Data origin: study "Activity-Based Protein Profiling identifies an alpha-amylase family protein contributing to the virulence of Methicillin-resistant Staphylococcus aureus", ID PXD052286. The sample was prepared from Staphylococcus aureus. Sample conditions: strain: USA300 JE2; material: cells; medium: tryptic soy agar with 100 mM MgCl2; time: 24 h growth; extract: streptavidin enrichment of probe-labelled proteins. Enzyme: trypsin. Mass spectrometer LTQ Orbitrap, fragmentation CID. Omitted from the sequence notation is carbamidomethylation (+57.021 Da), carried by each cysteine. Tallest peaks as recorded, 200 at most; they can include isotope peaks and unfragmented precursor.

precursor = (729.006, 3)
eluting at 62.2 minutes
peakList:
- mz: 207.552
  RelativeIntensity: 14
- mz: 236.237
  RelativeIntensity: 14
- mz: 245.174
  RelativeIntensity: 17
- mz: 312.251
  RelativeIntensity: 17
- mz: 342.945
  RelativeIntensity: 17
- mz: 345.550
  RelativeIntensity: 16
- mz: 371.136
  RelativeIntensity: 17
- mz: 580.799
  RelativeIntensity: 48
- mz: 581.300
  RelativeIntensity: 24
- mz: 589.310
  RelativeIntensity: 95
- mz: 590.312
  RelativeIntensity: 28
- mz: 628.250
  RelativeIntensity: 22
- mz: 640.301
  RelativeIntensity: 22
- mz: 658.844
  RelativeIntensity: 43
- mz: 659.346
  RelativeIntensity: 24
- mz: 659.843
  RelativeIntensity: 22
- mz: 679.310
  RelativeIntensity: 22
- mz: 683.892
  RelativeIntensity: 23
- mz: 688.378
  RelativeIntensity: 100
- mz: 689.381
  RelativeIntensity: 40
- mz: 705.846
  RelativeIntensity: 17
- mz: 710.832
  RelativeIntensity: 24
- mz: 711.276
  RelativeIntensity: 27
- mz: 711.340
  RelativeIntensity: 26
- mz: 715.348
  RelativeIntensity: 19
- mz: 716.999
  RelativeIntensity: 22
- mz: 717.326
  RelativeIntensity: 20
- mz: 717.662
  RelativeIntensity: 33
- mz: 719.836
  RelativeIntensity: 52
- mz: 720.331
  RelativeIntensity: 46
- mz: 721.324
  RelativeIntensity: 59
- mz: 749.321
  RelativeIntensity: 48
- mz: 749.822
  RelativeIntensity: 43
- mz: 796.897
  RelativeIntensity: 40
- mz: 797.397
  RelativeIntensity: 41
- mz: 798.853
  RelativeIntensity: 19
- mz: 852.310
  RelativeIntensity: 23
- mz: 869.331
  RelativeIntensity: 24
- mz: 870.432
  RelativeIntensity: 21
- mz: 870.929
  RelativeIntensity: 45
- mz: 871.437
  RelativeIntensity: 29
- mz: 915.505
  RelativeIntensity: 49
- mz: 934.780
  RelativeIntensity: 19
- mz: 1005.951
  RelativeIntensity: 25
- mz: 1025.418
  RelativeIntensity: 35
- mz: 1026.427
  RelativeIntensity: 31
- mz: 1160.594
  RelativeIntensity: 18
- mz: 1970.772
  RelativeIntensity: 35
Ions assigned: y4 (589.310); y5 +V (688.378); y7 +NL (915.505); y9 +NM (1160.594); y9++ (580.799); y11++ +GV (658.844); y13++ +FE (796.897); y14++ +F (870.432); b7 (869.331); b9 +GV (1025.418); b7-NH3 (852.310); y9++ isotope (581.300); y4 isotope (590.312); y11++ isotope (659.346); y11++ 2nd isotope (659.843); y5 isotope (689.381); y13++ isotope (797.397); y14++ isotope (870.929); y14++ 2nd isotope (871.437); b9 isotope (1026.427)
ID: DNSEFFEGVNMNLVDWLR
Confidence: 90%
Bonds covered: 7 of 17; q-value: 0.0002; Precursor neutral mass: 2183.996 Da